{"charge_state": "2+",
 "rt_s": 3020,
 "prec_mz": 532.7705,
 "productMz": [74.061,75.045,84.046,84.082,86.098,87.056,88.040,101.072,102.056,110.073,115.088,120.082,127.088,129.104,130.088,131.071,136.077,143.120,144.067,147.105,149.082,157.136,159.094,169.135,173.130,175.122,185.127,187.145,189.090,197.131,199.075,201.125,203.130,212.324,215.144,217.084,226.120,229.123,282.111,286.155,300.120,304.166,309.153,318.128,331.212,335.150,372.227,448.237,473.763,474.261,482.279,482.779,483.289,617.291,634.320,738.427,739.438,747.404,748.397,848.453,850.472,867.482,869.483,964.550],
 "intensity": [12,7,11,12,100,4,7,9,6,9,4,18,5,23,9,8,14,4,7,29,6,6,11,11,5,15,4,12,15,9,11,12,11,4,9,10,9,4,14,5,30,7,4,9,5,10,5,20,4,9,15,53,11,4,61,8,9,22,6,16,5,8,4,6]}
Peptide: DTTLWLC(+57.02)R (high)
Formula: C46H73N13O14S
Monoisotopic mass: 1063.5121 Da
Matched intensity: 44%
Bond coverage: 6 of 7
Fragment matches:
* 175.122 = y(1)
* 335.150 = y(2)
* 448.237 = y(3)
* 634.320 = y(4)
* 747.404 = y(5)
* 848.453 = y(6)
* 217.084 = b(2)
* 318.128 = b(3)
* 617.291 = b(5)
* 309.153 = y(4)-NH3^2+
* 199.075 = b(2)-H2O
* 300.120 = b(3)-H2O
* 88.040 = a(1)
* 189.090 = a(2)
* 74.061 = immonium T
* 86.098 = immonium L/I
* 159.094 = immonium W

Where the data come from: Sample source (organism): Homo sapiens. Sample conditions: strain: HK-2; material: cells; treatment: sodium oxalate. Digest: trypsin. Acquisition: HCD on Q Exactive.